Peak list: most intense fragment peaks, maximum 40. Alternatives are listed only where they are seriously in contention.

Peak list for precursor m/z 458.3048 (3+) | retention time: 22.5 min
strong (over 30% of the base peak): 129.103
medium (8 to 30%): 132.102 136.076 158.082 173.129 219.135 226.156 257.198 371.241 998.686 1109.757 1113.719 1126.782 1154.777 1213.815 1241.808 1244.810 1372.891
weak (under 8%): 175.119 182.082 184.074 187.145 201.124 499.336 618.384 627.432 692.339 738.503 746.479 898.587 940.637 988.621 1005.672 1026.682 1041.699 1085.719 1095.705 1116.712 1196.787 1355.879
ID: KKKNKKGKTISL
How sure: 0.99
Chemical formula: C61H117N19O16 | Mass error: +0.0 ppm | Matched intensity: 61% | Bond coverage: 10 of 11 | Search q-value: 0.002 | Taxon: Homo sapiens | Precursor neutral mass: 1371.893 Da
Annotation:
129.103 b2^2+
132.102 y1
201.124 y2-H2O
219.135 y2
257.198 b2
371.241 internal KKN
499.336 b4
618.384 y6
627.432 b5
738.503 b6-NH3
746.479 y7
940.637 b8
988.621 y9
1041.699 b9
1116.712 y10
1126.782 a10
1154.777 b10
1213.815 a11
1241.808 b11
1244.810 y11

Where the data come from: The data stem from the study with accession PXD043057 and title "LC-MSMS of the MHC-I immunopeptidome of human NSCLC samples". Origin (species): Homo sapiens. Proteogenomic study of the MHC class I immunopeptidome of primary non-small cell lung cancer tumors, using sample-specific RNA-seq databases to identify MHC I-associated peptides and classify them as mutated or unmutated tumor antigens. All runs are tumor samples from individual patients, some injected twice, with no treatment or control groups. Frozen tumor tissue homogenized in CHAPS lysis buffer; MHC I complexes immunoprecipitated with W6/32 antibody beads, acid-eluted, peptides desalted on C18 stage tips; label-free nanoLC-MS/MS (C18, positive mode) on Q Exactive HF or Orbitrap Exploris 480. Recorded for this sample: material: lung tumor tissue; clinical group: non-small cell lung carcinoma; extract: MHC class I immunoprecipitation (W6/32), eluted peptides. There was no protease digestion in this experiment.